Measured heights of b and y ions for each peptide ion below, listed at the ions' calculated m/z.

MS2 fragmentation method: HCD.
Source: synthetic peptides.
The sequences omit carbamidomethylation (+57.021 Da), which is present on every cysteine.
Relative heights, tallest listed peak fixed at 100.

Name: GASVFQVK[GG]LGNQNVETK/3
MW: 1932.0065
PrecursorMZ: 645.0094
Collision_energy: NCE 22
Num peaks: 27
129.066 6 b2
147.113 2 y1
216.098 10 b3
248.160 6 y2
315.166 8 b4
377.203 6 y3
416.712 3 y7^2+
445.222 2 y8^2+
462.235 4 b5
466.253 3 b8^2+
476.271 2 y4
501.764 7 y9^2+
522.795 2 b9^2+
590.314 7 y5
622.833 21 y10^2+
672.357 26 b12^2+
689.362 6 b7
718.373 4 y6
736.397 18 y12^2+
809.931 100 y13^2+
832.416 8 y7
859.465 16 y14^2+
889.437 27 y8
902.981 32 y15^2+
931.500 10 b8
1002.521 15 y9
1244.659 4 y10

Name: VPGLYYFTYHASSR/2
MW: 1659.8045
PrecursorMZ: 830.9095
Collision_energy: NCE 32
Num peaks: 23
175.119 18 y1
197.128 12 b2
254.150 26 b3
349.183 8 y3
367.234 14 b4
420.220 18 y4
484.733 6 y8^2+
530.297 8 b5
557.279 25 y5
647.796 10 y10^2+
693.361 3 b6
704.338 9 y11^2+
720.342 22 y6
732.849 9 y12^2+
781.375 74 y13^2+
821.390 49 y7
968.458 65 y8
1131.522 100 y9
1241.599 2 b10
1294.585 64 y10
1407.669 5 y11
1464.691 30 y12
1561.743 4 y13

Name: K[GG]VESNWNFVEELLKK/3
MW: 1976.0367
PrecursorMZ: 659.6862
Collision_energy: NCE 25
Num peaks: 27
147.113 11 y1
275.208 10 y2
342.214 26 b2
380.234 3 y6^2+
388.292 6 y3
429.709 7 b6^2+
429.768 10 y7^2+
471.256 14 b3
486.730 21 b7^2+
501.376 6 y4
503.303 17 y8^2+
558.288 3 b4
609.799 5 b9^2+
630.419 14 y5
653.364 12 y10^2+
672.331 38 b5
674.320 7 b10^2+
710.385 5 y11^2+
738.841 9 b11^2+
753.901 25 y12^2+
759.461 54 y6
795.383 5 b12^2+
818.422 100 y13^2+
851.925 4 b13^2+
867.957 16 y14^2+
972.453 25 b7
1005.598 33 y8

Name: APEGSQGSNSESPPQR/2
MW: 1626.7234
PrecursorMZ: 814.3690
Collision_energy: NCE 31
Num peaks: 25
169.097 27 b2
175.119 17 y1
298.140 18 b3
303.178 3 y2
355.161 9 b4
400.230 18 y3
442.193 8 b5
497.283 95 y4
570.252 12 b6
584.315 46 y5
627.273 3 b7
713.358 13 y6
714.305 3 b8
778.850 82 y15^2+
800.390 27 y7
828.348 4 b9
914.433 27 y8
1001.465 26 y9
1044.423 7 b11
1058.486 100 y10
1131.455 11 b12
1186.545 36 y11
1273.577 20 y12
1330.598 52 y13
1459.641 36 y14

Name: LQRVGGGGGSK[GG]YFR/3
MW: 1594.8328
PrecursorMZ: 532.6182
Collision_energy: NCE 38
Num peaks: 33
175.119 34 y1
199.629 2 b3^2+
242.150 4 b2
322.187 39 y2
363.206 2 b8^2+
364.198 3 y4^2+
398.251 11 b3
407.714 11 y5^2+
436.225 7 y6^2+
464.735 5 y7^2+
485.251 100 y3
493.246 4 y8^2+
497.319 3 b4
521.757 1 y9^2+
550.268 1 y10^2+
554.341 4 b5
556.302 1 b11^2+
611.362 9 b6
668.384 12 b7
677.852 20 y12^2+
711.368 2 b13^2+
725.405 14 b8
727.389 21 y4
741.882 59 y13^2+
782.427 22 b9
814.421 15 y5
869.459 13 b10
871.442 11 y6
928.464 7 y7
985.485 6 y8
1042.506 5 y9
1099.528 7 y10
1198.596 4 y11

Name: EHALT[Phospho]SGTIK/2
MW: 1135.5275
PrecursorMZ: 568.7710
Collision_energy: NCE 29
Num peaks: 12
147.113 67 y1
260.197 15 y2
267.109 100 b2
338.146 41 b3
418.266 7 y4
451.230 8 b4
504.250 34 y9^2+
505.298 37 y5
799.396 16 y7
870.433 76 y8
877.345 11 b8
990.429 10 b9

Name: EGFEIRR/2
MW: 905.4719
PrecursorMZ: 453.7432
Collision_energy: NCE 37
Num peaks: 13
175.119 100 y1
187.071 17 b2
287.177 6 y4^2+
331.220 5 y2
334.140 14 b3
360.711 16 y5^2+
389.222 69 y6^2+
444.304 10 y3
463.182 5 b4
573.347 8 y4
720.415 3 y5
732.367 13 b6
777.437 4 y6

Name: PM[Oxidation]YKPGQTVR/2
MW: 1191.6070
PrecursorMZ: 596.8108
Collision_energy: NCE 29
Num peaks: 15
175.119 8 y1
245.095 40 b2
393.235 6 y7^2+
408.159 13 b3
474.767 6 y8^2+
503.294 4 y4
509.755 2 b9^2+
536.254 8 b4
548.284 17 y9^2+
560.315 11 y5
633.307 2 b5
657.368 100 y6
785.463 14 y7
948.526 39 y8
1095.562 2 y9

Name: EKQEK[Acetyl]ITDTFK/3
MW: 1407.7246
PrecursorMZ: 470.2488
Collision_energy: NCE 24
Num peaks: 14
147.113 3 y1
294.181 4 y2
306.155 10 y5^2+
343.179 3 b5^2+
362.697 4 y6^2+
395.229 12 y3
447.750 6 y7^2+
450.245 2 b7^2+
510.256 22 y4
611.304 100 y5
640.348 4 y10^2+
685.352 8 b5
724.388 30 y6
798.436 1 b6

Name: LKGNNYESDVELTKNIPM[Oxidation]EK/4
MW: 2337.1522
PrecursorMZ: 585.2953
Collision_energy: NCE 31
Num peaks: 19
147.113 15 y1
410.203 4 b7^2+
488.760 8 y8^2+
520.244 52 y4
527.294 19 b5
545.302 10 y9^2+
609.824 16 y10^2+
633.328 8 y5
659.358 30 y11^2+
690.357 52 b6
716.871 17 y12^2+
742.363 7 y19^3+
747.371 17 y6
760.387 100 y13^2+
819.400 8 b7
824.909 10 y14^2+
875.466 8 y7
976.513 12 y8
1089.597 7 y9

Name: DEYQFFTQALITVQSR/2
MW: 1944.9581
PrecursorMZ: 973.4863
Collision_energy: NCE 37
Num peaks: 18
175.119 29 y1
245.077 100 b2
262.151 20 y2
390.210 39 y3
408.140 37 b3
489.278 26 y4
536.199 18 b4
590.326 87 y5
683.267 18 b5
703.410 52 y6
816.494 51 y7
830.336 2 b6
887.531 65 y8
1015.589 47 y9
1116.637 79 y10
1130.479 2 b9
1263.706 60 y11
1410.774 30 y12